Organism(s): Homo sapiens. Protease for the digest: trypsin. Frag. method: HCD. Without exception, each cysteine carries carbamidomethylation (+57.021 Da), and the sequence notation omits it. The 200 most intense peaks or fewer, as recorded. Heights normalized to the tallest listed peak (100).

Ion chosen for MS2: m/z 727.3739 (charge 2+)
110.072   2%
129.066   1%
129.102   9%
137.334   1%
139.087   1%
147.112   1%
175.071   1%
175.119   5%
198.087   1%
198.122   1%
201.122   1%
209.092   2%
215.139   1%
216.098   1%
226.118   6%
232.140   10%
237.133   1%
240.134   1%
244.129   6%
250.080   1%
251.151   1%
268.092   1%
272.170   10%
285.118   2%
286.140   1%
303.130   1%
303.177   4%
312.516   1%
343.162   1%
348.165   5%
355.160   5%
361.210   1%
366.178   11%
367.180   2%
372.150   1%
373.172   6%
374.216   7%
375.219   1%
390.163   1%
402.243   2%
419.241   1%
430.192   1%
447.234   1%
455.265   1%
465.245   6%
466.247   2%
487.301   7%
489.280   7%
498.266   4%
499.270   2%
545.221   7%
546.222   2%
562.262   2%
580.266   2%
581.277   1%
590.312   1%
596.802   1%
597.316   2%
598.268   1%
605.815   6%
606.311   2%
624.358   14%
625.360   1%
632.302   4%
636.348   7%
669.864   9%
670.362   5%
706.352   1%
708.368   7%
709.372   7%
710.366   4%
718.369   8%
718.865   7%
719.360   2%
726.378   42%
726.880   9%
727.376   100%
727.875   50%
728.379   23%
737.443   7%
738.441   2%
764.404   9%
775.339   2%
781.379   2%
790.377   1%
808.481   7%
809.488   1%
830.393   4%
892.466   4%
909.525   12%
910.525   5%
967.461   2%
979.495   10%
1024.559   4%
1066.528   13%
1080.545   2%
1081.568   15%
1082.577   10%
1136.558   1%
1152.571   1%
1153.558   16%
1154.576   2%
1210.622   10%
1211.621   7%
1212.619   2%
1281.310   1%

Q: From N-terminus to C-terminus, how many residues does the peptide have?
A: The peptide has 14 residues.

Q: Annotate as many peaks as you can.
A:
mz,ion
175.119,y1
232.140,y2
303.177,y3
374.216,y4
487.301,y5
624.358,y6
737.443,y7
808.481,y8
909.525,y9
455.265,y9(2+)
1024.559,y10
1081.568,y11
1210.622,y12
605.815,y12(2+)
669.864,y13(2+)
244.129,b2
373.172,b3
430.192,b4
545.221,b5
830.393,b8
967.461,b9
1080.545,b10
596.802,y12-H2O(2+)
226.118,b2-H2O
355.160,b3-H2O
718.369,prec-H2O(2+)
727.376,prec(2+)
129.066,AG internal
251.151,LH internal
110.072,immonium H
375.219,y4 M+1
546.222,b5 M+1
606.311,y12(2+) M+1
625.360,y6 M+1
670.362,y13(2+) M+1
718.865,prec-H2O(2+) M+1
719.360,prec-H2O(2+) M+2
727.875,prec(2+) M+1
728.379,prec(2+) M+2
738.441,y7 M+1
809.488,y8 M+1
910.525,y9 M+1
1082.577,y11 M+1
1211.621,y12 M+1
1212.619,y12 M+2

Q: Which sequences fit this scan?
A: DKEGN[Deamidated]TALHLAAGR - 99%

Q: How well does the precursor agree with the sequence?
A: A theoretical m/z of 727.3733 puts the error at +0.8 ppm.

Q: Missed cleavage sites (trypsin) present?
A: The enzyme failed to cut after K2, giving a count of 1.